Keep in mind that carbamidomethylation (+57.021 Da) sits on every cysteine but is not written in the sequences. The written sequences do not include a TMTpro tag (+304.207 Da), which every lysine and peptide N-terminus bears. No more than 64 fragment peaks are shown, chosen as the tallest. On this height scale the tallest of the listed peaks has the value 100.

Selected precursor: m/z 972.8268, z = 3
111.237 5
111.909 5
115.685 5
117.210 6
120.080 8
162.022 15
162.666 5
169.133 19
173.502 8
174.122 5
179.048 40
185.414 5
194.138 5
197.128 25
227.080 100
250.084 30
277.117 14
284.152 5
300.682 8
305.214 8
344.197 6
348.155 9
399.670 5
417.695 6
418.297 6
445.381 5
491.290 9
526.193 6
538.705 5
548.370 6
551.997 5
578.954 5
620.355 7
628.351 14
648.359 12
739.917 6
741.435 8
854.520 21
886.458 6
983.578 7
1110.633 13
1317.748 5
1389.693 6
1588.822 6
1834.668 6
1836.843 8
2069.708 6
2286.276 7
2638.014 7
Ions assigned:
179.048 → y1 +C
250.084 → y2 +A
526.193 → y4 +FE
491.290 → b1 +W
628.351 → b2 +H
741.435 → b3 +L
854.520 → b4 +L
1110.633 → b6 +QQ
648.359 → b8^2+ +QG
344.197 → int. PVF
348.155 → int. FEA
120.080 → imm. F
305.214 → intact tag
Sequence: WHLLQQQGLSGSQQGLEPVFEAC
Certainty: 0.90
Modified residues: only the fixed ones
Chemical formula: C123[13C]7H199N33[15N]2O39S
Matched intensity: 34%
Backbone bonds with an ion: 9 of 22
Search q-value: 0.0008
Precursor neutral mass: 2915.459 Da
Order not fixed by the main ion series: Q7-G8, L9-V19, F20-E21

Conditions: Material from Rattus norvegicus was analysed. Conditions of this sample: material: primary neurons. Peptides were produced with trypsin as the protease. The spectra were recorded on Orbitrap Exploris 480. Multiply charged fragments may be listed at their singly charged m/z, since the data were charge-deconvoluted.